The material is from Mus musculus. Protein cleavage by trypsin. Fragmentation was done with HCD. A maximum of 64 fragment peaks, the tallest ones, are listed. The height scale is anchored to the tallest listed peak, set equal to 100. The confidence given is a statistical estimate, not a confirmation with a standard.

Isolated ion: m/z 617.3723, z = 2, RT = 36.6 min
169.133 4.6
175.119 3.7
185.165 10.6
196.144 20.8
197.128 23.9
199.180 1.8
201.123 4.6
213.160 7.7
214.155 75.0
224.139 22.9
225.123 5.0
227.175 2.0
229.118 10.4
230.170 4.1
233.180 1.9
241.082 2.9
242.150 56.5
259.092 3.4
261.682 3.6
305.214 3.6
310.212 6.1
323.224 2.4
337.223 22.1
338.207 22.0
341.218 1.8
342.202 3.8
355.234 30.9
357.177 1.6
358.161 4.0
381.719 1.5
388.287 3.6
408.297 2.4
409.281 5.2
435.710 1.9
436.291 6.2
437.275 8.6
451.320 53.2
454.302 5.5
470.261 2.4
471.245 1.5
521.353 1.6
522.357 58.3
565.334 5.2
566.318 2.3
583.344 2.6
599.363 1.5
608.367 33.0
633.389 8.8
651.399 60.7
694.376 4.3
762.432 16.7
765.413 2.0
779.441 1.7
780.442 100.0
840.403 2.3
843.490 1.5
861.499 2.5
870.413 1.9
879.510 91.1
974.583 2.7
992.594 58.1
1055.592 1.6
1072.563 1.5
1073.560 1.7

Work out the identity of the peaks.
451.320 y1 +K[TMTpro]; 522.357 y2 +A; 651.399 y3 +E; 780.442 y4 +E; 879.510 y5 +V; 992.594 y6 +I; 242.150 b2 +QI; 355.234 b3 +I; 454.302 b4 +V; 583.344 b5 +E; 633.389 y3-18; 762.432 y4-18; 381.719 y4-18^2; 861.499 y5-18; 974.583 y6-18; 224.139 b2-18; 225.123 b2-17; 337.223 b3-18; 338.207 b3-17; 436.291 b4-18; 437.275 b4-17; 565.334 b5-18; 566.318 b5-17; 694.376 b6-18; 765.413 b7-18; 214.155 a2; 608.367 parent-18^2; 185.165 internal IV-28; 199.180 internal II-28; 201.123 internal VE-28; 213.160 internal IV; 227.175 internal II; 229.118 internal VE; 241.082 internal EE-18; 259.092 internal EE; 342.202 internal IVE; 358.161 internal VEE; 471.245 internal IVEE; 305.214 intact tag

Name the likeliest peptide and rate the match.
QIIVEEAK[TMTpro]
Confidence: 99%

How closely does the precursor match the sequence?
The m/z calculates to 617.3723, so the error is 0.0 ppm.